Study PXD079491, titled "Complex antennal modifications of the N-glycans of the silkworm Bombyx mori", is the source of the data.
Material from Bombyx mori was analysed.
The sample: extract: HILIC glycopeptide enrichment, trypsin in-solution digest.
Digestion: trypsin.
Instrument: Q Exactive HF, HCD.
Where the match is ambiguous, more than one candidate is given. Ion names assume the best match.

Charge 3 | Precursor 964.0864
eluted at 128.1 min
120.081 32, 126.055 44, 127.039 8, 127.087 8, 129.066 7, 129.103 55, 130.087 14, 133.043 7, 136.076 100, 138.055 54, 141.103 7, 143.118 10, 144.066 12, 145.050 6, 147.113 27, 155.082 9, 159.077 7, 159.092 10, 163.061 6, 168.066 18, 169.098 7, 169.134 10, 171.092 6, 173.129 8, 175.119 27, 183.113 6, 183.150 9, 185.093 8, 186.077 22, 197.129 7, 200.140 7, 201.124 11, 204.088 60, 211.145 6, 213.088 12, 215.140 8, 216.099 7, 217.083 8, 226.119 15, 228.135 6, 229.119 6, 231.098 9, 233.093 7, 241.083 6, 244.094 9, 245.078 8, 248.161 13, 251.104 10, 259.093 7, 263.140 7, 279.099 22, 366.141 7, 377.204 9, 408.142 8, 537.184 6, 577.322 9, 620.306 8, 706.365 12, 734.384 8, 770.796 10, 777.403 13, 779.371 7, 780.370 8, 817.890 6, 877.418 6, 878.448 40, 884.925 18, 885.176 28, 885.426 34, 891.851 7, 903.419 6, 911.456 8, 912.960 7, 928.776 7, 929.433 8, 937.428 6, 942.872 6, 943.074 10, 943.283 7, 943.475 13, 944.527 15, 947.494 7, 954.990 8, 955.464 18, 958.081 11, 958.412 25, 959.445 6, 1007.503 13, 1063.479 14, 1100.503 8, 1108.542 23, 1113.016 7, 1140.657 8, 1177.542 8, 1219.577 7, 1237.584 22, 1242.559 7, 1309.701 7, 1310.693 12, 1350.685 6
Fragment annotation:
y(1)-H2O	129.103
y(1)-NH3	130.087
imm. C(cam)	133.043
imm. Y	136.076
y(1)	147.113
y(2)	248.161
a(2)	251.104
b(2)	279.099
y(3)	377.204
b(3)	408.142
b(4)	537.184
y(5)	577.322
y(6)	706.365
b(12) 2+	770.796
y(7)	777.403
y(15) 2+	877.418
y(8)	878.448
b(14) 2+	891.851
p-H2O 3+	958.081
p-NH3 3+	958.412
y(18) 2+	1063.479
y(10)	1108.542
y(19) 2+	1113.016
y(20) 2+	1177.542
y(11)-H2O	1219.577
y(11)	1237.584
Peptide call: YDEEEVNEEC[Carbamidomethyl]KDIETETAETVETK
Assignment confidence: 99%
Chemical formula: C118H184N28O54S
Mass error: +4.9 ppm
Cleavages seen: 16 of 23
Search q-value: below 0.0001
Precursor neutral mass: 2889.237 Da
Order not shown by the fragments: Y1-D2, N7-E9, C10-D12, T15-E16, T20-V21